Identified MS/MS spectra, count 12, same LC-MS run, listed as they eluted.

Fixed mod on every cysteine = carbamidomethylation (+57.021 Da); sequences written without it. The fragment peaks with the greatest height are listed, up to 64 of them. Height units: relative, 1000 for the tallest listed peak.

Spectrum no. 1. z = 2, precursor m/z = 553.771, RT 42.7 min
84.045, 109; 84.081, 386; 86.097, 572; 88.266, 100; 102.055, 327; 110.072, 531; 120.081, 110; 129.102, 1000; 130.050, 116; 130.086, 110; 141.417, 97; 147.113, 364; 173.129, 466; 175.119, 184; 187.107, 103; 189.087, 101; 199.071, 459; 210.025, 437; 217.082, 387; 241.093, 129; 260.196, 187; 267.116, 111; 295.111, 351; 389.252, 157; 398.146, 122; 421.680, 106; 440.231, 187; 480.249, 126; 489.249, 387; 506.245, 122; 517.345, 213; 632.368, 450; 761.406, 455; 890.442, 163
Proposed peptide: [Acetyl]-SSEEDKITR (confidence 99%)
Peak identities: {"imm E-H2O": 84.045, "imm K-NH3": 84.081, "imm L/I": 86.097, "a1": 102.055, "b1": 130.050, "y1": 175.119, "a2": 189.087, "b2-H2O": 199.071, "b2": 217.082, "y3": 389.252, "y8-H2O++": 480.249, "y8++": 489.249, "y4": 517.345, "y5": 632.368, "y6": 761.406}

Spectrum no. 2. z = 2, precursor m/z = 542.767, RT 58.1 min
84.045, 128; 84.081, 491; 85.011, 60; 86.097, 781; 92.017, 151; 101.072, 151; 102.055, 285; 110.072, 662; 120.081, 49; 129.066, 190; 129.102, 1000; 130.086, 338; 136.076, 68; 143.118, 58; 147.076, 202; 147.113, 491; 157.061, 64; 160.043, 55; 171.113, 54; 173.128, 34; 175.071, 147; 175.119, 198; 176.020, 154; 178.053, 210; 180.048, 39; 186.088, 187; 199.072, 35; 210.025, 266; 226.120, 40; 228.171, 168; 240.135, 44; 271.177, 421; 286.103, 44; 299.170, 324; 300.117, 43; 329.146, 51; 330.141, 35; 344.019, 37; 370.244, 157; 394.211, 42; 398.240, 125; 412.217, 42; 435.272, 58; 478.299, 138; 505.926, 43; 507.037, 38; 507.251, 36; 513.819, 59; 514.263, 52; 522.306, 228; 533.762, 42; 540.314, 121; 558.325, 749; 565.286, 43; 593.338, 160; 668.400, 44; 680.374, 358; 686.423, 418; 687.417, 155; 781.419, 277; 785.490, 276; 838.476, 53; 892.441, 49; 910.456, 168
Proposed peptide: SSETSASFIR (confidence 99%)
Peak identities: {"imm E-H2O": 84.045, "imm L/I": 86.097, "imm E": 102.055, "imm F": 120.081, "a2": 147.076, "b2-H2O": 157.061, "b2": 175.071, "y1": 175.119, "y2-NH3": 271.177, "b3-H2O": 286.103, "y3": 435.272, "y4": 522.306, "parent-H2O++": 533.762, "y5": 593.338, "y6": 680.374, "y7": 781.419, "y8-H2O": 892.441, "y8": 910.456}

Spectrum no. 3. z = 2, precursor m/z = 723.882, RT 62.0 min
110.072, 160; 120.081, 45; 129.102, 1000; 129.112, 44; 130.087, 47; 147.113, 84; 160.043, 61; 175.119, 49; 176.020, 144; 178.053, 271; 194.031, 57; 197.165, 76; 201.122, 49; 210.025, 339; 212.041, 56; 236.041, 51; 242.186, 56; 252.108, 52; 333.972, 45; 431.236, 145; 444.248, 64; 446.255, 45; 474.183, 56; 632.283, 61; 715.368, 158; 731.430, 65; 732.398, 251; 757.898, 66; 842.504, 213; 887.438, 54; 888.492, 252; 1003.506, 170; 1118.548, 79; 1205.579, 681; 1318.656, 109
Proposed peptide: KISDDGVSTIAAGGR (confidence 99%)
Peak identities: {"y1": 175.119, "b2": 242.186, "y5": 431.236, "b4": 444.248, "b7": 715.368, "y8": 732.398, "y10": 888.492, "y11": 1003.506, "y12": 1118.548, "y13": 1205.579, "y14": 1318.656}

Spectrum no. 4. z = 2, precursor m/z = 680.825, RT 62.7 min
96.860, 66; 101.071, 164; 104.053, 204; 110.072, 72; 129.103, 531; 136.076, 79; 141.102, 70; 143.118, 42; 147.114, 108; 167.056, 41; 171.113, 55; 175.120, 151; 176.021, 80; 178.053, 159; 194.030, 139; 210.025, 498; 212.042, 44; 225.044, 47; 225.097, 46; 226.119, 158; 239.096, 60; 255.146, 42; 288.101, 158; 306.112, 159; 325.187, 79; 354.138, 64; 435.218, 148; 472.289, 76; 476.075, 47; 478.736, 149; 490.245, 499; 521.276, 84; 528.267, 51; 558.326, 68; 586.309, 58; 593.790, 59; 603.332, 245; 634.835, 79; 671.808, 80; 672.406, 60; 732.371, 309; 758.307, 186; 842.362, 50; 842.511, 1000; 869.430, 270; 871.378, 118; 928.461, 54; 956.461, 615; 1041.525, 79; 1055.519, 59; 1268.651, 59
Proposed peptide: SSMVSHEIPMSR (confidence 99%)
Peak identities: {"imm M": 104.053, "imm H": 110.072, "y1": 175.120, "int(SH)": 225.097, "b3-H2O": 288.101, "b3": 306.112, "int(SHE)": 354.138, "y7++": 435.218, "y8++": 478.736, "y4": 490.245, "y9++": 528.267, "y10++": 593.790, "y5": 603.332, "y6": 732.371, "b7": 758.307, "y7": 869.430, "y8": 956.461}

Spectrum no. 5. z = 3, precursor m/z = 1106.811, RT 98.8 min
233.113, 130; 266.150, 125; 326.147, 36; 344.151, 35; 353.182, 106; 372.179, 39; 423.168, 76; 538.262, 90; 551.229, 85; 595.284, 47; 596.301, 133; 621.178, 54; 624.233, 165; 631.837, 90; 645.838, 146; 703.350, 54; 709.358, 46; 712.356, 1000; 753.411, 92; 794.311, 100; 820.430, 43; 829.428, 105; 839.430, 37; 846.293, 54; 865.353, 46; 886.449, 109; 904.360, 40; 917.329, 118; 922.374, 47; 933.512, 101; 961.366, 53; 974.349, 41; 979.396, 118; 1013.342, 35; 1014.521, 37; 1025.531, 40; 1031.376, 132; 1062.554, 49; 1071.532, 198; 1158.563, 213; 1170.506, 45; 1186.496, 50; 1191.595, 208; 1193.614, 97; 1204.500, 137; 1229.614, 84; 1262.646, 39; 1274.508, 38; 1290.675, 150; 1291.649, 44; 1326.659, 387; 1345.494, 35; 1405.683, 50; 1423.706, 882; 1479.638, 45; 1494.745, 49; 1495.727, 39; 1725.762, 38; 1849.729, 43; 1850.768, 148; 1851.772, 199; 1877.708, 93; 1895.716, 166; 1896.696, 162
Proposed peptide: MYQGAGGEAGGPGASGMDDDAPPASGGAGPKIEEVD (confidence 90%)
Peak identities: {"y2": 233.113, "int(APP)": 266.150, "y3-H2O": 344.151, "int(PPAS)": 353.182, "int(IEE)": 372.179, "b3": 423.168, "b5": 551.229, "y15-H2O++": 703.350, "y15++": 712.356, "b8": 794.311, "y7": 829.428, "b9": 865.353, "y8": 886.449, "b10-H2O": 904.360, "b10": 922.374, "b11": 979.396, "y10": 1014.521, "y11": 1071.532, "y12": 1158.563, "y25++": 1170.506, "b14-H2O": 1186.496, "b14": 1204.500, "y13": 1229.614, "b15-NH3": 1274.508, "y14": 1326.659, "y15-H2O": 1405.683, "y15": 1423.706, "y16": 1494.745, "b21-H2O": 1877.708, "b21": 1895.716}

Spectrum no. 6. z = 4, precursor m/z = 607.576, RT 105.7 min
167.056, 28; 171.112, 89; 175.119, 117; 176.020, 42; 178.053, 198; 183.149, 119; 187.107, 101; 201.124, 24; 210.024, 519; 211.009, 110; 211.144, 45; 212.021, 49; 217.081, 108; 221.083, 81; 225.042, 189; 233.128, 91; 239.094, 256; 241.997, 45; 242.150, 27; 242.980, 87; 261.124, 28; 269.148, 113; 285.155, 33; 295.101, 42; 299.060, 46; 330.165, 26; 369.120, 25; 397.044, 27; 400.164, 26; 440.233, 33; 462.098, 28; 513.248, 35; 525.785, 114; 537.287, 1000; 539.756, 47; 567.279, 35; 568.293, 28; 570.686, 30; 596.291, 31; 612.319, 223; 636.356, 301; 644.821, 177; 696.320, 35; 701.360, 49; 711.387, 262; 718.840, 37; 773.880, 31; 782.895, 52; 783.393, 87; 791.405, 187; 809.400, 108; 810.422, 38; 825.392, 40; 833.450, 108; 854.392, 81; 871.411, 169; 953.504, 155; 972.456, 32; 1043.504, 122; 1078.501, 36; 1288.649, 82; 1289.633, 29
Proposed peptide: VPGMNLVPIEKSDSNPLVPQHR (confidence 90%)
Peak identities: {"y1": 175.119, "y4++": 269.148, "int(PGMN)": 400.164, "y3": 440.233, "int(PGMNL)": 513.248, "y4": 537.287, "b6": 612.319, "y5": 636.356, "b7": 711.387, "b15-NH3++": 782.895, "b15-NH3++ iso1": 783.393, "b15++": 791.405, "y14++": 810.422}

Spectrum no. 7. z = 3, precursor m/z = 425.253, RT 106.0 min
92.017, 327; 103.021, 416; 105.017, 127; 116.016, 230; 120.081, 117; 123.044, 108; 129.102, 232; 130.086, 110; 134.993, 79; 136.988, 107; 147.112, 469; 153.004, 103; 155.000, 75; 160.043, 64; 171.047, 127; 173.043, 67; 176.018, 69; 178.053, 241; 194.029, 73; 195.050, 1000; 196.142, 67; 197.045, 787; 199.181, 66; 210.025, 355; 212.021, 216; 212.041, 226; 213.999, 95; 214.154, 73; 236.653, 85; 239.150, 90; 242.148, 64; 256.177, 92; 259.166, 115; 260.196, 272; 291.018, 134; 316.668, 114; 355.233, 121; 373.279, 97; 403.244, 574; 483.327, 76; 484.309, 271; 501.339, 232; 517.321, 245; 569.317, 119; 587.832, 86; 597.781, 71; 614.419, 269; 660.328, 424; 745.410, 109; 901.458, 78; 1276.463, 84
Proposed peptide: VRFPCIQIIK (confidence 99%)
Peak identities: {"b2-NH3++": 120.081, "y1-H2O": 129.102, "y1-NH3": 130.086, "y1": 147.112, "b2-NH3": 239.150, "b2": 256.177, "y2": 260.196, "int(IQI)": 355.233, "y3": 373.279, "b3": 403.244, "y4-H2O": 483.327, "y4-NH3": 484.309, "y4": 501.339, "y9++": 587.832, "y5": 614.419, "b5": 660.328, "b7": 901.458}

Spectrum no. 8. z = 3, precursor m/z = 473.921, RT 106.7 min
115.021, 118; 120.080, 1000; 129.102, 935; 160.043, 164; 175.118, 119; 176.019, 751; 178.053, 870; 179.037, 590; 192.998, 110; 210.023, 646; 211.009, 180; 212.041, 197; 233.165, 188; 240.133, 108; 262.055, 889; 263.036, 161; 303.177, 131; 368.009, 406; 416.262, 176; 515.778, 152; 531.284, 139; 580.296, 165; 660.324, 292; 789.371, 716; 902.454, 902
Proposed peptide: LFEKLEEDLQR (confidence 99%)
Peak identities: {"imm F": 120.080, "y1": 175.118, "a2": 233.165, "y2": 303.177, "y3": 416.262, "y8++": 515.778, "y4": 531.284, "y9++": 580.296, "y5": 660.324, "y6": 789.371, "y7": 902.454}

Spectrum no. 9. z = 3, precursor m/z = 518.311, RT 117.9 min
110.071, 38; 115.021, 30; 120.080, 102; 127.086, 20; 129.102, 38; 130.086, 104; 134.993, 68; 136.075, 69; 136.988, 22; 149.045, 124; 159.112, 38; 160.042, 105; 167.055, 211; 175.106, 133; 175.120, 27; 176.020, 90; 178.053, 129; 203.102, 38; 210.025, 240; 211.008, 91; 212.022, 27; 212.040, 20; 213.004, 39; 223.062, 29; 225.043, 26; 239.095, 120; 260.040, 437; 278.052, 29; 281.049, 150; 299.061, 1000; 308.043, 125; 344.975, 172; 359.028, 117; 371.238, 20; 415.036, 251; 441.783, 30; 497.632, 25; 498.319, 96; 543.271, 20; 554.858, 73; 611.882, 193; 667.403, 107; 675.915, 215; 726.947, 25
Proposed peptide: TTQNLLELIRPVR (confidence 99%)
Peak identities: {"a2": 175.106, "y1": 175.120, "b2": 203.102, "y3": 371.238, "y7++": 441.783, "y8++": 498.319, "y9++": 554.858, "y10++": 611.882, "y11-NH3++": 667.403, "y11++": 675.915}

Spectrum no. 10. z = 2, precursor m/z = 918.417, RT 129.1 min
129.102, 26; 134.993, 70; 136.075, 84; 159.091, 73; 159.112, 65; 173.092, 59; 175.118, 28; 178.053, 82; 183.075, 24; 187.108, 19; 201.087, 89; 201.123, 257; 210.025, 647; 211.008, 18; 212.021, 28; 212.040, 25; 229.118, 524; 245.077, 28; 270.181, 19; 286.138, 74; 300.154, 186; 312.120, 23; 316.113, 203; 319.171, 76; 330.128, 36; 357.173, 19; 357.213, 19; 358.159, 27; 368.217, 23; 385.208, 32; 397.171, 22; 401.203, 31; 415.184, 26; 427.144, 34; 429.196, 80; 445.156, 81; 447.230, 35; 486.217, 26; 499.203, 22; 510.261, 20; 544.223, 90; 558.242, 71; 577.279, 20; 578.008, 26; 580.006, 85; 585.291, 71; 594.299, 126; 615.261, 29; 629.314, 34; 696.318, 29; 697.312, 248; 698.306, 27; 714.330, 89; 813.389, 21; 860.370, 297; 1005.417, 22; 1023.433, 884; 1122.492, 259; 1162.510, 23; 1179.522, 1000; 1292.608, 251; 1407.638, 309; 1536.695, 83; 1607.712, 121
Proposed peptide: EVAEDHSSNVQGRHDR (confidence 90%)
Peak identities: {"y1": 175.118, "a2": 201.123, "b2": 229.118, "b3": 300.154, "int(AED)": 316.113, "a4": 401.203, "b4": 429.196, "b5": 544.223, "b13-H2O++": 696.318, "y11": 1292.608, "y12": 1407.638, "y13": 1536.695, "y14": 1607.712}

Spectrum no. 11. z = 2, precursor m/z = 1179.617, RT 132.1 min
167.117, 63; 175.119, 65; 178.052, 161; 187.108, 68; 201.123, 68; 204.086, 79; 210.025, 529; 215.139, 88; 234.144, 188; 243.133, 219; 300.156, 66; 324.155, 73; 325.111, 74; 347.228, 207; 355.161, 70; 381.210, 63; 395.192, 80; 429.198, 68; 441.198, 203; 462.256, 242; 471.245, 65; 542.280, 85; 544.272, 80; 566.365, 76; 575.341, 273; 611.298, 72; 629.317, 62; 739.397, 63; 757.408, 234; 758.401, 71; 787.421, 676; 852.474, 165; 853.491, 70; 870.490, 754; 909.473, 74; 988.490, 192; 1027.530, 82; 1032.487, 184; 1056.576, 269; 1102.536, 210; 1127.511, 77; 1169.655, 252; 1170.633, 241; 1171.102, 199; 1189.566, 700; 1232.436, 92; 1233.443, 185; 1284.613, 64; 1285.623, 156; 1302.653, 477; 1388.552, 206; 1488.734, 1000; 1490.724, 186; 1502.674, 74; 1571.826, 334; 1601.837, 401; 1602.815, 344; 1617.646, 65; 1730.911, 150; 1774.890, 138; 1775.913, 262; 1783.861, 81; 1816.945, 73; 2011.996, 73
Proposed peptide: LELDASKIWLSNSNPDLDLSK (confidence 99%)
Peak identities: {"int(LS)": 201.123, "a2": 215.139, "y2": 234.144, "b2": 243.133, "int(LDA)": 300.156, "y3": 347.228, "int(ELDA)": 429.198, "int(PDLD)": 441.198, "y4": 462.256, "b4": 471.245, "b5": 542.280, "y5": 575.341, "b6-H2O": 611.298, "b6": 629.317, "b7-H2O": 739.397, "b7": 757.408, "y7": 787.421, "b8-H2O": 852.474, "b8": 870.490, "y9": 988.490, "b9": 1056.576, "y10": 1102.536, "b10": 1169.655, "parent-NH3++": 1171.102, "y11": 1189.566, "y12-NH3": 1285.623, "y12": 1302.653, "y13": 1488.734, "b14": 1571.826, "y14": 1601.837, "b16": 1783.861, "y16": 1816.945, "b18": 2011.996}

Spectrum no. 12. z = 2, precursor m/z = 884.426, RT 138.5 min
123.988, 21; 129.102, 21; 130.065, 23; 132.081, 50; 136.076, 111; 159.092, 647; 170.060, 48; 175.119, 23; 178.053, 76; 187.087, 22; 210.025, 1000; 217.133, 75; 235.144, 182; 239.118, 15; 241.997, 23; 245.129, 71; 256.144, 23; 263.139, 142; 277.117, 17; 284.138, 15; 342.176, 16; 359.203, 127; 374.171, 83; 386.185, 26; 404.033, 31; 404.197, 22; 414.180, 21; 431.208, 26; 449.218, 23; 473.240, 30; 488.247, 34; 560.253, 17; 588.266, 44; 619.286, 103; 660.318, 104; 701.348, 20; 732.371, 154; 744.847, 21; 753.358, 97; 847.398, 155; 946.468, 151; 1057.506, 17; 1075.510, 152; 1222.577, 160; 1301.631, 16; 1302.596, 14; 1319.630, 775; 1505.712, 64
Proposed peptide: YVWPFEVDIMEPSR (confidence 99%)
Peak identities: {"imm Y": 136.076, "imm W": 159.092, "y1": 175.119, "a2": 235.144, "b2-H2O": 245.129, "int(WP-CO)": 256.144, "b2": 263.139, "int(FE)": 277.117, "int(WP)": 284.138, "y3-NH3": 342.176, "y3": 359.203, "int(PFE)": 374.171, "b3-H2O": 431.208, "b3": 449.218, "int(PFEV)": 473.240, "y4": 488.247, "int(WPFE)": 560.253, "int(PFEVD)": 588.266, "y5": 619.286, "y11++": 660.318, "int(PFEVDI)": 701.348, "y6": 732.371, "y12-NH3++": 744.847, "y12++": 753.358, "y7": 847.398, "y8": 946.468, "y9-H2O": 1057.506, "y9": 1075.510, "y10": 1222.577, "y11-H2O": 1301.631, "y11-NH3": 1302.596, "y11": 1319.630, "y12": 1505.712}

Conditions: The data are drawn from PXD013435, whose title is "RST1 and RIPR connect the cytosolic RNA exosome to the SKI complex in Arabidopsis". Taxon: Arabidopsis thaliana. Flower buds lysed in Tris/NaCl/Triton buffer; anti-GFP (or anti-HA control) magnetic microbead IP on MACS columns; on-bead elution, trypsin digestion; nanoLC-MS/MS on EASY-nLC 1000 with Q Exactive Plus. The sample: strain: Col-0; material: flower buds. Peptides were generated by digestion with trypsin.